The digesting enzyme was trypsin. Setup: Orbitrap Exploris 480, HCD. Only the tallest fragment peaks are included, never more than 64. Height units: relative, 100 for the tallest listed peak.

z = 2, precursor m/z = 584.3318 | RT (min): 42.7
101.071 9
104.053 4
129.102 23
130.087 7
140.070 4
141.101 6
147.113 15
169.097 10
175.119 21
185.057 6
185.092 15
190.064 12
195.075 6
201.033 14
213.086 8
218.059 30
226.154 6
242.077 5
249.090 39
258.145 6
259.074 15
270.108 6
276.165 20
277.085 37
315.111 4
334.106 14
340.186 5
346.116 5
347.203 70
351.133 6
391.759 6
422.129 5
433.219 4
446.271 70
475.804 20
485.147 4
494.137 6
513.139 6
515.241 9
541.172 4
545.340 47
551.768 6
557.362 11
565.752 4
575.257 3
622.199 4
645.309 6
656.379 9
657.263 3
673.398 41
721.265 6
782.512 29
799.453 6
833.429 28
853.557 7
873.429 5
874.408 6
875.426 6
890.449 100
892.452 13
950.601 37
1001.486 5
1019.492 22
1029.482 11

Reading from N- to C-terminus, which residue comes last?
Lysine (K).

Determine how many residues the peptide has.
11 residues in total.

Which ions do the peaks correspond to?
147.11 [y1], 557.36 [y5], 782.51 [y7], 391.76 [y7^2+], 950.60 [y9], 475.80 [y9^2+], 218.06 [b2], 315.11 [b3], 129.10 [y1-18], 130.09 [y1-17], 890.45 [b9-18], 190.06 [a2]

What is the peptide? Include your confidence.
GC(+57.02)PAPKPVTLK (0.99)
Probably mixed in: M(+15.99)EGC(+57.02)QVVATR, charge 2, m/z 583.77; its peaks: 175.12 [y1], 276.17 [y2], 277.09 [b2], 334.11 [b3], 347.20 [y3], 446.27 [y4], 494.14 [b4], 545.34 [y5], 622.20 [b5], 673.40 [y6], 721.27 [b6], 833.43 [y7], 1019.49 [y9]